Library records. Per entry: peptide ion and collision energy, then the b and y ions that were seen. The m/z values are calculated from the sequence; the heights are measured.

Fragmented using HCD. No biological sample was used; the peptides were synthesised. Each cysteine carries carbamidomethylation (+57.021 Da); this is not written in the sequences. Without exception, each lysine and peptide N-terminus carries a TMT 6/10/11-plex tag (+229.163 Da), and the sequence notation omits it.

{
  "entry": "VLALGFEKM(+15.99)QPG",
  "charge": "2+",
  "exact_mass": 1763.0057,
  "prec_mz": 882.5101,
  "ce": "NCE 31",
  "moz": [173.092,301.151,329.239,442.323,448.186,513.360,626.444,658.921,683.465,732.438,796.468,805.444,830.534,844.994,934.487,959.576,1081.555,1138.576,1251.661,1316.834,1322.698,1435.782,1591.928],
  "rel_int": [89,13,670,455,13,607,480,253,164,215,999,114,101,25,51,152,51,228,114,38,114,126,13],
  "ann": ["y2+","y3+","b1+","b2+","y4+","b3+","b4+","b8++","b5+","b9++","b10++","y5+","b6+","b11++","y6+","b7+","y7+","y8+","y9+","b8+","y10+","y11+","b10+"]
}

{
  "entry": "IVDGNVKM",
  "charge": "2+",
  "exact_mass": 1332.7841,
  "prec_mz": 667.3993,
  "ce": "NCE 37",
  "moz": [343.254,442.323,507.316,557.350,592.874,606.385,614.371,720.428,728.414,777.449,827.482,892.476,991.544],
  "rel_int": [879,290,440,959,310,170,90,60,420,999,310,529,729],
  "ann": ["b1+","b2+","y2+","b3+","b7++","y3+","b4+","y4+","b5+","y5+","b6+","y6+","y7+"]
}

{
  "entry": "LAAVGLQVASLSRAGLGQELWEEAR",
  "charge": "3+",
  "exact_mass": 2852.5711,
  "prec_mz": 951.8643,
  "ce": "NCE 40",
  "moz": [175.119,246.156,343.254,375.199,414.291,485.328,504.241,584.397,641.418,690.321,748.462,754.502,757.889,783.980,801.405,803.405,812.491,857.947,869.033,882.561,897.544,901.463,932.447,936.982,961.573,981.629,986.516,1026.094,1050.545,1052.667,1082.636,1107.087,1117.527,1135.598,1139.699,1175.676,1185.132,1220.651,1230.611,1240.197,1256.169,1287.633,1304.719,1340.237,1358.670],
  "rel_int": [709,999,769,340,799,959,120,529,989,150,70,440,30,10,30,310,40,20,40,509,30,30,100,50,70,140,50,230,60,100,100,40,250,190,60,30,110,130,80,30,250,240,40,90,260],
  "ann": ["y1+","y2+","b1+","y3+","b2+","b3+","y4+","b4+","b5+","y5+","b13++","b6+","y13++","b14++","y14++","y6+","b15++","y15++","b16++","b7+","b17++","y16++","y7+","y17++","b18++","b8+","y18++","b19++","y19++","b9+","b20++","y20++","y9+","y21++","b10+","b21++","y22++","y23++","y10+","b22++","y24++","y11+","b23++","b24++","y12+"]
}

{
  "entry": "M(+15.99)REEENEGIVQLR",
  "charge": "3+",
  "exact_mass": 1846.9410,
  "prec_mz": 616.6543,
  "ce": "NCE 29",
  "moz": [175.119,288.203,396.200,416.262,460.721,515.330,517.742,582.264,610.774,628.414,667.316,685.436,716.851,736.379,780.880,837.422,928.521,1057.564],
  "rel_int": [549,70,430,240,539,699,130,739,390,110,579,899,829,320,999,490,450,280],
  "ann": ["y1+","y2+","b4++","y3+","b5++","y4+","b6++","b7++","b8++","y5+","b9++","y6+","b10++","y12++","b11++","b12++","y8+","y9+"]
}

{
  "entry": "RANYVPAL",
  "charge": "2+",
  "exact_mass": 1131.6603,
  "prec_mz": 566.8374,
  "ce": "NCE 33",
  "moz": [132.102,203.139,300.192,367.711,386.271,399.260,417.245,465.772,501.290,571.351,734.415,833.483,1001.573],
  "rel_int": [40,90,999,360,30,40,979,490,460,30,210,639,30],
  "ann": ["y1+","y2+","y3+","b4++","b1+","y4+","b5++","b6++","b7++","b3+","b4+","b5+","b7+"]
}

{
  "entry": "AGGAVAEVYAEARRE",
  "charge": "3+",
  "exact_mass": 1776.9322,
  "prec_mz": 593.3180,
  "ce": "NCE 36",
  "moz": [148.060,230.635,266.154,301.207,304.162,330.675,358.229,366.193,415.250,447.725,460.263,486.287,497.259,531.300,561.781,585.356,597.299,646.833,656.393,660.342,682.352,710.863,731.379,737.896,739.373,785.435,884.504,894.443,993.511,1047.567,1122.554,1247.647],
  "rel_int": [20,20,799,190,200,50,50,80,100,190,20,819,949,110,70,999,90,40,639,50,20,50,100,90,220,879,230,90,40,40,10,10],
  "ann": ["y1+","y3++","y4++","b1+","y2+","y5++","b2+","y6++","b3+","y7++","y3+","b4+","y8++","y4+","y9++","b5+","y10++","y11++","b6+","y5+","y12++","y13++","y6+","b13++","y14++","b7+","b8+","y7+","y8+","b9+","y9+","b11+"]
}